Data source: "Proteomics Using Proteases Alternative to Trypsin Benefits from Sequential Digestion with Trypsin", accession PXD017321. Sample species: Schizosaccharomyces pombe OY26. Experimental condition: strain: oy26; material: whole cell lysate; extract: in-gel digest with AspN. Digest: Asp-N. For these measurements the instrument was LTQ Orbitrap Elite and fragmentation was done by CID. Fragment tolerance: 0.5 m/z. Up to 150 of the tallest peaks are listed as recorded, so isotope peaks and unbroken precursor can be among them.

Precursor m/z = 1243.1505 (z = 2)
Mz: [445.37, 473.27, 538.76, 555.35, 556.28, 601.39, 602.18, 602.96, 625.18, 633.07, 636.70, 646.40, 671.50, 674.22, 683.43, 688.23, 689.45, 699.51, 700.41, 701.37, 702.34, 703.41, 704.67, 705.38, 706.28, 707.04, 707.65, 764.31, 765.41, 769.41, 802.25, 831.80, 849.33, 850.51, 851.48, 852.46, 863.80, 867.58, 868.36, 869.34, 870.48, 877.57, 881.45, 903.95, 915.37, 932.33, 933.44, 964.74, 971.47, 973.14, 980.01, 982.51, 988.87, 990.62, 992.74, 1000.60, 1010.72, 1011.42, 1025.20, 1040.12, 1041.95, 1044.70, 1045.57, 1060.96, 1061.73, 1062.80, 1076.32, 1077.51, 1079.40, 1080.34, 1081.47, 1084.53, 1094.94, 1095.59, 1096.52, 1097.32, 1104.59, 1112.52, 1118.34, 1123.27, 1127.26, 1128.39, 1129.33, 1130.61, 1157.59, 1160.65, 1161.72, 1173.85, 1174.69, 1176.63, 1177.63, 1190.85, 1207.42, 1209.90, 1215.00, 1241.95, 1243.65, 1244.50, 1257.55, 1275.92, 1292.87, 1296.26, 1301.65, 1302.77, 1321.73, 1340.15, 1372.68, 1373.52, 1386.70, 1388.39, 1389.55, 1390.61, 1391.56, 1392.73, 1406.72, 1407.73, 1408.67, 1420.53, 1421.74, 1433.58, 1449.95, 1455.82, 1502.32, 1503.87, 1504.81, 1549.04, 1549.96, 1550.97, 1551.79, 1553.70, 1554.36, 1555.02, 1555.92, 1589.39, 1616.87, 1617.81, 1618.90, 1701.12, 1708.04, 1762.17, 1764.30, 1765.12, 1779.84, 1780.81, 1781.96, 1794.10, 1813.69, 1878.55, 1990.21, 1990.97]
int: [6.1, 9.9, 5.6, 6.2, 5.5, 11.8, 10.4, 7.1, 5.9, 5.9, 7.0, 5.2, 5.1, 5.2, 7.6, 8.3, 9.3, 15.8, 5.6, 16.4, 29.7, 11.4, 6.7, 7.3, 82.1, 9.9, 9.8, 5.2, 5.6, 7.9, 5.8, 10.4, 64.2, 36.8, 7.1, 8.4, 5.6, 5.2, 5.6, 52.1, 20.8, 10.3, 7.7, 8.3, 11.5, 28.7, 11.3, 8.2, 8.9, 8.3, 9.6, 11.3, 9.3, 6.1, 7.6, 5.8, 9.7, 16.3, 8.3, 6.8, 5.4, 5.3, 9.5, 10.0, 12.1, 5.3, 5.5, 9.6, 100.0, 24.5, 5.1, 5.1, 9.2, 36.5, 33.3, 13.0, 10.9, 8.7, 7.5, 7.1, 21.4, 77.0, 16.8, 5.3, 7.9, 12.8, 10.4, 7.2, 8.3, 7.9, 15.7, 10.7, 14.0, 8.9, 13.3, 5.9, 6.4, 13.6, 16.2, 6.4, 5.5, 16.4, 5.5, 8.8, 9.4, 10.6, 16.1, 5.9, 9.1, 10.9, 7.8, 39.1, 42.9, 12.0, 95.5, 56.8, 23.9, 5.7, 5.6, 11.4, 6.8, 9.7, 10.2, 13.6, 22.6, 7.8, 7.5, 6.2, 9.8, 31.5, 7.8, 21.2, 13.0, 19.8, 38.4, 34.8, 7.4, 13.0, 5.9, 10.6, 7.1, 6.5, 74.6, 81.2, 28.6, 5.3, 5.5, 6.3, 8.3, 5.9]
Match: DDPKSELFFPTILLYPLVYQS - firm, 99%
Formula: C120H177N23O34 | Calculated mass: 2484.2828 Da | Intensity explained: 41% | Backbone bonds with an ion: 7 of 20 | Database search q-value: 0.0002 | Protein: Hsp70/Hsp90 co-chaperone cns1 (cns1, O13754) | Location: 238-258 | Organism: Schizosaccharomyces pombe | Stretches of unproven order: P3-F8, P10-I12, P16-S21
Ions assigned: 706.28 is y6, 869.34 is y7, 870.48 is y7 isotope, 915.37 is b8-NH3, 932.33 is b8, 933.44 is b8 isotope, 982.51 is y8, 1077.51 is y9-H2O, 1079.40 is b9, 1080.34 is b9 isotope, 1095.59 is y9, 1128.39 is y19^2+, 1372.68 is b12-H2O, 1390.61 is b12, 1406.72 is y12, 1407.73 is y12 isotope, 1553.70 is y13, 1616.87 is b14, 1617.81 is b14 isotope, 1779.84 is b15, 1780.81 is b15 isotope